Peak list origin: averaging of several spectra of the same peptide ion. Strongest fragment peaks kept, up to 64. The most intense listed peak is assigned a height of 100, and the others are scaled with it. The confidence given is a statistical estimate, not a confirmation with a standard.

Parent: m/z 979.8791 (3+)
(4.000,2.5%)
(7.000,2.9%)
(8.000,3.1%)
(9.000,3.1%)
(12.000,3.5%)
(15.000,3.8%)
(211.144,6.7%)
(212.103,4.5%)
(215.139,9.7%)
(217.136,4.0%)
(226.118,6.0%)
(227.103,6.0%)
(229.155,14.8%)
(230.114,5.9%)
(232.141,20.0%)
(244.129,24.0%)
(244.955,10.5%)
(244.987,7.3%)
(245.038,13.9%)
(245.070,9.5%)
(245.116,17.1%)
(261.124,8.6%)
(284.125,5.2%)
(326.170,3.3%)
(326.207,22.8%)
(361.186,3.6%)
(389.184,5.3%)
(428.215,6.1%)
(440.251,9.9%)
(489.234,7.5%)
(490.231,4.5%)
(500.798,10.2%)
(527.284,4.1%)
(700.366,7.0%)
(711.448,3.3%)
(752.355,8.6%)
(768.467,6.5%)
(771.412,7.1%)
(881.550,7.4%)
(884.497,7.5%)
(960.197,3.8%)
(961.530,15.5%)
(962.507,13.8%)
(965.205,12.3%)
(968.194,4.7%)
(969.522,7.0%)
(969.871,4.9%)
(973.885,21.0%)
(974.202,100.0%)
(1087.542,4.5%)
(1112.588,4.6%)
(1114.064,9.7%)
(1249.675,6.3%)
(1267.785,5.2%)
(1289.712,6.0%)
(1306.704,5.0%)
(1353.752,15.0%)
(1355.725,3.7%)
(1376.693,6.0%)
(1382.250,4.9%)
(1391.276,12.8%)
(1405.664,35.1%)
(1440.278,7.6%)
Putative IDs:
  RAVITGLGIVSSIGNNQQEVLASLREGR	90%
Modifications: none; Elemental formula: C124H217N41O41; Calculated mass: 2936.6156 Da; Share of listed intensity explained: 43%
Explained peaks: p-NH3^3+ at 974.20; p-H2O^3+ at 973.89; y(2) at 232.14; b(26)^2+ at 1353.75; y(27)^2+ at 1391.28; y(9)^2+ at 500.80; y(21)^2+ at 1114.06; int. IT at 215.14; y(8)-NH3 at 884.50; b(9) at 881.55; y(7)-NH3 at 771.41; y(6)-NH3 at 700.37; b(19)^2+ at 969.52; b(8) at 768.47; y(24)^2+ at 1249.68; b(13) at 1267.79; b(27)^2+ at 1382.25; y(10)-NH3 at 1112.59; y(26)^2+ at 1355.73; y(3) at 361.19; b(7) at 711.45

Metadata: Derived from Escherichia coli. Fragment ions were generated by HCD.